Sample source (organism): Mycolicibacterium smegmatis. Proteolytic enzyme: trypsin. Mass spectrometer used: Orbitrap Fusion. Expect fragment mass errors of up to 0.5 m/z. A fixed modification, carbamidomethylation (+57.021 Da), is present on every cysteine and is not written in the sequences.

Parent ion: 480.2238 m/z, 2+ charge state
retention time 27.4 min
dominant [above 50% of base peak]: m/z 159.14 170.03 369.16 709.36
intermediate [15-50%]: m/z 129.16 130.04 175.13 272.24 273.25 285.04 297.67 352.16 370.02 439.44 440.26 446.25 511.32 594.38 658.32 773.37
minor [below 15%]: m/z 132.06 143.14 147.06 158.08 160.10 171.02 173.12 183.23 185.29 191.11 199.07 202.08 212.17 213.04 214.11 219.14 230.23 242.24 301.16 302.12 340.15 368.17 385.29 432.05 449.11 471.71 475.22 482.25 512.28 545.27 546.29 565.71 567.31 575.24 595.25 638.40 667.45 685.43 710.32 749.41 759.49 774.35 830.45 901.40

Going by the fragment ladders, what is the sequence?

Precursor m/z 480.2238, charge 2+, neutral mass 958.433 Da.

y series, read from the C-terminus, beginning at water plus a proton (19.018):
y1 175.13: +156.11 = R
y2 272.24: +97.11 = P
y3 369.16: +96.92 = P
y4 440.26: +71.10 = A
y5 511.32: +71.06 = A
y6 658.32: +147.00 = maybe F, or M(+15.99)
y7 773.37: +115.05 = D
Delta mass, final y ion to intact peptide (MH+): 186.07 = W

b series (read from the N-terminus; start 1.007, a proton):
b2 302.12: +301.11 = possibly D + W (order not shown)
b3 449.11: +146.99 = maybe F, or M(+15.99)

The steps fix WD[146.99]AAPPR, where a mass stands for residues that they leave open.

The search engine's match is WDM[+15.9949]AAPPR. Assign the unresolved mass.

The gap of 146.99 is M[+15.9949], calculated 147.035.
Peptide mass: 958.433 Da (calculated).

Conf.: confident, 99%
Fragment annotation: 175.13 (y1) | 272.24 (y2) | 369.16 (y3) | 440.26 (y4) | 511.32 (y5) | 658.32 (y6) | 773.37 (y7) | 302.12 (b2) | 449.11 (b3) | 158.08 (y1-NH3) | 352.16 (y3-NH3) | 370.02 (y3 isotope) | 512.28 (y5 isotope) | 774.35 (y7 isotope)